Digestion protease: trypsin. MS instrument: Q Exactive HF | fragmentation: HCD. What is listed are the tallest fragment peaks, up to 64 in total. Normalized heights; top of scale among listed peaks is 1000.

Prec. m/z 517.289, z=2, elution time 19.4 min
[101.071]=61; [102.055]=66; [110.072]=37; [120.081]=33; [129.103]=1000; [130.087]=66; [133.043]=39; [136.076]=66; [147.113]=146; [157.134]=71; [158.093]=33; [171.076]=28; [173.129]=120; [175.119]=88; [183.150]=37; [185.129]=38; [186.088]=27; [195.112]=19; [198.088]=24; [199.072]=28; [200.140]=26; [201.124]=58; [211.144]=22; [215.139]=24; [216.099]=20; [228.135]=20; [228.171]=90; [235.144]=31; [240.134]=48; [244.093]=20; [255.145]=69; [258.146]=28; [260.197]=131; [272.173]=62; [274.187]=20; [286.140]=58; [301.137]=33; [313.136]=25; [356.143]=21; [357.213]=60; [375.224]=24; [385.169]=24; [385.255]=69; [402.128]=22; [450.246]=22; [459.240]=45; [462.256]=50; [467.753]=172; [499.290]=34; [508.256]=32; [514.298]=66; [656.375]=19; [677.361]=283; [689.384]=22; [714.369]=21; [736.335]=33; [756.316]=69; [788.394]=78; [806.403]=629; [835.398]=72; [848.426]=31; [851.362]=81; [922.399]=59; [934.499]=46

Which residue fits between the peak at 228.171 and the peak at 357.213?
The peaks are 129.042 apart, matching glutamate (E) with residue mass 129.043.

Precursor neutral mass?
Computed: 1032.563 Da. Method: (m/z − 1.00728) × 2.

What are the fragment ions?
y1 +R: 175.119
y2 +P: 272.173
y3 +L: 385.255
y4 +E: 514.298
y5 +Y: 677.361
y6 +E: 806.403
y7 +K: 934.499
y7^2: 467.753
b2 +VK: 228.171
b3 +E: 357.213
y1-NH3: 158.093
y2-NH3: 255.145
y6-H2O: 788.394
y7-NH3^2: 459.240
b2-NH3: 211.144
imm. E: 102.055
imm. Y: 136.076

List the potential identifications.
{"VKEYELPR": "very strong"}

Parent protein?
Large ribosomal subunit protein uL5 (LOC116292139, A0A6P8HRE4, Actinia tenebrosa), residues 87 to 94.